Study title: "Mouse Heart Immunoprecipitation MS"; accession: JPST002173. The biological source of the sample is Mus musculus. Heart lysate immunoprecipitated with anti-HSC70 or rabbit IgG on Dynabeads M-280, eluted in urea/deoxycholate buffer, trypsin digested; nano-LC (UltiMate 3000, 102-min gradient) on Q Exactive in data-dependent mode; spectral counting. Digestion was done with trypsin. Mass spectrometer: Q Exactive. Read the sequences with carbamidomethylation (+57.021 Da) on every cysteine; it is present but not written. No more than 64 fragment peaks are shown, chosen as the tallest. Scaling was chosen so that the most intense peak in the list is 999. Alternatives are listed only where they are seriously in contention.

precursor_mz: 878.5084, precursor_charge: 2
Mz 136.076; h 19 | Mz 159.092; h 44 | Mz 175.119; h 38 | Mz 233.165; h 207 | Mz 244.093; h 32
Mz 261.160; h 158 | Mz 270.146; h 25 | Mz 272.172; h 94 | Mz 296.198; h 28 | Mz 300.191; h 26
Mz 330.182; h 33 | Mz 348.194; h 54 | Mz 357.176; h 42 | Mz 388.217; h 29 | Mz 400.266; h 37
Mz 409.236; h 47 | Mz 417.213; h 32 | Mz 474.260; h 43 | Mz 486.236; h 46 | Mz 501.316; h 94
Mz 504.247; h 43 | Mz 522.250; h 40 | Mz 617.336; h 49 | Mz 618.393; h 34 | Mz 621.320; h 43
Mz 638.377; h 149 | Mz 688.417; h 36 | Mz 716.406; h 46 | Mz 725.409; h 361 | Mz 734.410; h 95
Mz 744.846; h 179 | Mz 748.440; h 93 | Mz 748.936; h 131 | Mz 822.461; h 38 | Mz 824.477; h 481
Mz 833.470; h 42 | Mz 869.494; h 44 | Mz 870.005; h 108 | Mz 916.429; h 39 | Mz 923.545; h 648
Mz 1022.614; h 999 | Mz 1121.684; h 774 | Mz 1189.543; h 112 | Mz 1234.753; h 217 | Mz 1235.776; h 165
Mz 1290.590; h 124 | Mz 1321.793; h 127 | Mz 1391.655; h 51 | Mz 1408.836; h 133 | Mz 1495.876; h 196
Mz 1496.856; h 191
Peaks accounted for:
* 175.119 = y1 +R
* 272.172 = y2 +P
* 400.266 = y3 +K
* 501.316 = y4 +T
* 638.377 = y5 +H
* 725.409 = y6 +S
* 824.477 = y7 +V
* 923.545 = y8 +V
* 1022.614 = y9 +V
* 1121.684 = y10 +V
* 1234.753 = y11 +L
* 1321.793 = y12 +S
* 1408.836 = y13 +S
* 1495.876 = y14 +S
* 748.440 = y14²⁺
* 261.160 = b2 +LF
* 348.194 = b3 +S
* 522.250 = b5 +SS
* 734.410 = b7 +LV
* 833.470 = b8 +V
* 330.182 = b3-H2O
* 417.213 = b4-H2O
* 504.247 = b5-H2O
* 617.336 = b6-H2O
* 716.406 = b7-H2O
* 233.165 = a2
* 869.494 = parent-H2O²⁺
* 870.005 = parent-NH3²⁺
* 300.191 = internal SLV
* 748.936 = y14²⁺ 13C
* 1235.776 = y11 13C
* 1496.856 = y14 13C
Sequences that fit:
- LFSSSLVVVVSHTKPR: 99%
Modifications: none
Mass error: -1.2 ppm
Intensity explained: 85%
Bonds covered: 14 of 15
Protein match: WD repeat domain phosphoinositide-interacting protein 1 (Wipi1, Q8R3E3)
Location: 66-81
Species: Mus musculus